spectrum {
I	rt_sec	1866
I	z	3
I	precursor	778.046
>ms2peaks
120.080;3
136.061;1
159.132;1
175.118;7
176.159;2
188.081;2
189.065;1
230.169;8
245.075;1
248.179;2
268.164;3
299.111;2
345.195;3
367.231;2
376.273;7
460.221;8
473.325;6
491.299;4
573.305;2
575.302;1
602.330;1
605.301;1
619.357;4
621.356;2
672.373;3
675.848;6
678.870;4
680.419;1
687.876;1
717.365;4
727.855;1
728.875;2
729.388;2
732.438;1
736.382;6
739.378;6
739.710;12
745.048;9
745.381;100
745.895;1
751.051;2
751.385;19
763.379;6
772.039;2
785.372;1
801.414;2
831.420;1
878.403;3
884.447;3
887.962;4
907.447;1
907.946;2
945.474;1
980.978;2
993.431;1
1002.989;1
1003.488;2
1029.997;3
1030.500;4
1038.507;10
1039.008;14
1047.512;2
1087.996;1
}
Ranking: {"[+229.1629]-DDIVET[+79.9663]K[+229.1629]DDNNNFVR": "99%"}
Formula: C90[13C]8H157N24[15N]2O37P; Calculated monoisotopic mass: 2331.1150 Da; Matched intensity: 59%; Species: Clostridium acetobutylicum; Measured neutral mass: 2331.116 Da; Stretches of unproven order: N10-V14
Interpreted peaks: y1 at 175.118, y6 at 763.379, y7 at 878.403, y8 at 993.431, y9++ at 675.848, b1 at 345.195, b2 at 460.221, b3 at 573.305, b4 at 672.373, b5 at 801.414, b8++ at 727.855, b9++ at 785.372, y10-H3PO4++ at 717.365, y12-H3PO4++ at 831.420, y13-H3PO4++ at 887.962, y14-H3PO4++ at 945.474, b6-H3PO4 at 884.447, b7-H3PO4++ at 621.356, b8-H3PO4++ at 678.870, b9-H3PO4++ at 736.382, b12-H3PO4++ at 907.447, b13-H3PO4++ at 980.978, precursor-H3PO4+++ at 745.381, precursor-H2O+++ at 772.039, imm F at 120.080, whole tag at 230.169, b12-H3PO4++ iso1 at 907.946

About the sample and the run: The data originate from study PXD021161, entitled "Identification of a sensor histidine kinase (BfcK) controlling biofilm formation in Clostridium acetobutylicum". The sample was obtained from Clostridium acetobutylicum. Cells ground in liquid nitrogen, lysed in urea, trypsin digested, TMT labelled, high-pH reverse-phase fractionation, IMAC phosphopeptide enrichment, LC-MS/MS on Q Exactive. Experimental condition: medium: P2 fermentation medium. The protease here was trypsin. Spectra were recorded on Q Exactive using HCD fragmentation.